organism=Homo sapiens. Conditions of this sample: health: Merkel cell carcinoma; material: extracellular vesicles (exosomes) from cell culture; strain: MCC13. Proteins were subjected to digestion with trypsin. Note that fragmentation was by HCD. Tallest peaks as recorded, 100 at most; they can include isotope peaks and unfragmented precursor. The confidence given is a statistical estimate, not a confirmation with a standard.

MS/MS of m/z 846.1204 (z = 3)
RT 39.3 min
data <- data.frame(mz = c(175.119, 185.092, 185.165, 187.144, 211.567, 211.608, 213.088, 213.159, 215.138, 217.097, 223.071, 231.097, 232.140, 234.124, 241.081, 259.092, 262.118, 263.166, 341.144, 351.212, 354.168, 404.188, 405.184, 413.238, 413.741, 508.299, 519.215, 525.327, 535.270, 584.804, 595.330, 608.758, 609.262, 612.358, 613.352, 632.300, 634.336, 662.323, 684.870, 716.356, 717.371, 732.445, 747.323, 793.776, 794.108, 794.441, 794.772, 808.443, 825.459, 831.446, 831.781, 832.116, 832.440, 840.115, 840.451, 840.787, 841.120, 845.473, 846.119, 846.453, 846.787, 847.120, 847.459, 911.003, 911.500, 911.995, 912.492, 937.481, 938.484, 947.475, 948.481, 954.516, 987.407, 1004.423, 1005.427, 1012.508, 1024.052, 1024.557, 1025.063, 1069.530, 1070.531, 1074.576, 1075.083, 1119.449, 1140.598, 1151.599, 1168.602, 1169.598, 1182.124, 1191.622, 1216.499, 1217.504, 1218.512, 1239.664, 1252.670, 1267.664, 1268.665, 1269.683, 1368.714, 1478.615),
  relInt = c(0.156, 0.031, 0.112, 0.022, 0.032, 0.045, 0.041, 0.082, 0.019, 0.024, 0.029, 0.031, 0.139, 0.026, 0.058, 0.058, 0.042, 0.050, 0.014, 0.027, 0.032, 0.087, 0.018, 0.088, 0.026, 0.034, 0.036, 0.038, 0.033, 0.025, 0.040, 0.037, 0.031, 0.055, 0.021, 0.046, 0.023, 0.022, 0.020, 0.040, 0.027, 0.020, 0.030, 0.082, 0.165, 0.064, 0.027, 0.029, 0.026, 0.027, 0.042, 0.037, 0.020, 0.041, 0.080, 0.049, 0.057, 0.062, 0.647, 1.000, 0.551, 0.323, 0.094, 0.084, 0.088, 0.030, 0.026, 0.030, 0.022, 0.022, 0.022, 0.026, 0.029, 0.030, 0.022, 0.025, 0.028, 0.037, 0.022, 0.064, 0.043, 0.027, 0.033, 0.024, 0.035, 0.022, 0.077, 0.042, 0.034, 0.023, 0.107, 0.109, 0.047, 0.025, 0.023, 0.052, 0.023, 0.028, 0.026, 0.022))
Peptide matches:
1. (ac)-DTLTSRPAQGVVTTLENVSPPRR, 99%
Monoisotopic mass: 2535.3405 Da; Explained intensity: 74%; Organism: Homo sapiens; Order not shown by the fragments: L3-R6, P7-Q9, T14-L15, N17-V18, P20-R22
Labelled peaks: y1 = 175.119, y4 = 525.327, y4^2 = 263.166, y5 = 612.358, y7 = 825.459, y7^2 = 413.238, y8 = 954.516, y11 = 1269.683, y17^2 = 911.003, y22^3 = 793.776, b2 = 259.092, b6 = 716.356, b9 = 1012.508, b10 = 1069.530, b10^2 = 535.270, b11 = 1168.602, b11^2 = 584.804, b12 = 1267.664, b12^2 = 634.336, b13 = 1368.714, b13^2 = 684.870, y4-17 = 508.299, y5-17 = 595.330, y7-17 = 808.443, y8-17 = 937.481, y10-17 = 1151.599, y11-17 = 1252.670, y19-17^2 = 1024.052, y20-17^2 = 1074.576, b2-18 = 241.081, b3-18 = 354.168, a2 = 231.097, a11 = 1140.598, a12 = 1239.664, precursor-18^3 = 840.115, precursor-17^3 = 840.451, precursor^3 = 846.119, internal-SP = 185.092, internal-TL-28 = 187.144, internal-TL = 215.138, internal-PPR = 351.212, y7^2 isotope = 413.741, y22^3 isotope = 794.108, y22^3 2nd isotope = 794.441, y22^3 3rd isotope = 794.772, precursor-17^3 isotope = 840.787, precursor-17^3 2nd isotope = 841.120, precursor^3 isotope = 846.453, precursor^3 2nd isotope = 846.787, precursor^3 3rd isotope = 847.120, y17^2 isotope = 911.500, y17^2 2nd isotope = 911.995, y17^2 3rd isotope = 912.492, y8-17 isotope = 938.484, y19-17^2 isotope = 1024.557, y19-17^2 2nd isotope = 1025.063, b10 isotope = 1070.531, y20-17^2 isotope = 1075.083, b11 isotope = 1169.598, b12 isotope = 1268.665
Another precursor seems to contribute: LVFNPDQEDLDGDGR [z=2] - b2 = 213.159, y2 = 232.140, y4 = 404.188, y5 = 519.215, y6 = 632.300, y7 = 747.323, y9 = 1004.423, y10 = 1119.449